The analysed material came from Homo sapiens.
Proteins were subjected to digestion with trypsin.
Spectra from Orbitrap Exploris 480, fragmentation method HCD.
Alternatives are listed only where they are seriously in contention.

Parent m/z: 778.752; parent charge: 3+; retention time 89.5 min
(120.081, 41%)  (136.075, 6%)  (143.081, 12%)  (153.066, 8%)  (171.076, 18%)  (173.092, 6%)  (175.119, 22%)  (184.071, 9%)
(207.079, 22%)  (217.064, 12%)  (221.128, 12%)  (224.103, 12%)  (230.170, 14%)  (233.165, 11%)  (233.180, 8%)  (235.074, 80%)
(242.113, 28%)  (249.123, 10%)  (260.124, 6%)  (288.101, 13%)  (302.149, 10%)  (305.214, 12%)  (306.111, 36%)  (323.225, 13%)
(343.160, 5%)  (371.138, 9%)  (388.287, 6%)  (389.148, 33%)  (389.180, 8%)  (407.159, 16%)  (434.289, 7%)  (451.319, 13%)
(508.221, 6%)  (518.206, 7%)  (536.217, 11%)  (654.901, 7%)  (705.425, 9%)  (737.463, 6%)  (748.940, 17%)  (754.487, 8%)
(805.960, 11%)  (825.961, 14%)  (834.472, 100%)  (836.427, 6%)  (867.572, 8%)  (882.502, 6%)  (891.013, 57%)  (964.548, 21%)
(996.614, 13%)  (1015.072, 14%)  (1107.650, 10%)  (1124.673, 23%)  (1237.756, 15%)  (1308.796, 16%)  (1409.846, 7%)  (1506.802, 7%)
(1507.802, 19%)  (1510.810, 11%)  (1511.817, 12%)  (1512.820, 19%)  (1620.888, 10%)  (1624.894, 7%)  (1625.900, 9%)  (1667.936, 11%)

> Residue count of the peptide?
18 residues in total.

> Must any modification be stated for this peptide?
Yes. What should be reported: oxidation on M1 and a TMTpro tag on K17.

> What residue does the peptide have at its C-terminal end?
R, that is, arginine.

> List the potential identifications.
M(+15.99)SATFIGNSTAIQELFK(+304.21)R
How sure: confident

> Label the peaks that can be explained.
ion	m/z
imm F	120.08
b2-CH4SO	171.08
internal AT	173.09
y1	175.12
a2	207.08
b2-H2O	217.06
internal TF-CO	221.13
b2	235.07
b3-CH4SO	242.11
internal TF	249.12
internal SAT	260.12
b3-H2O	288.10
intact tag	305.21
b3	306.11
b4-CH4SO	343.16
b4-H2O	389.15
b4	407.16
y4++	434.29
b5-H2O	536.22
y8++	654.90
y9++	705.43
y3-NH3	737.46
y10++	748.94
y3	754.49
y11++	805.96
y12-NH3++	825.96
y12++	834.47
y4	867.57
y13-NH3++	882.50
y13++	891.01
y14++	964.55
y5	996.61
y15++	1015.07
y6-NH3	1107.65
y6	1124.67
y7	1237.76
y8	1308.80
y9	1409.85
y12	1667.94

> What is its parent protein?
Tubulin beta-4B chain (TUBB4B, P68371), residues 363 to 380; number of other genes with the same peptide: 2.

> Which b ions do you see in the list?
b2, b3 and b4.

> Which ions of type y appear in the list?
y1, y3, y4, y5, y6, y7, y8, y9, y10, y11, y12, y13, y14 and y15.

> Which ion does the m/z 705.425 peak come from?
Ion: y9++. m/z: 705.425. Corresponds to the last 9 residues (TAIQELFKR), charge 2+.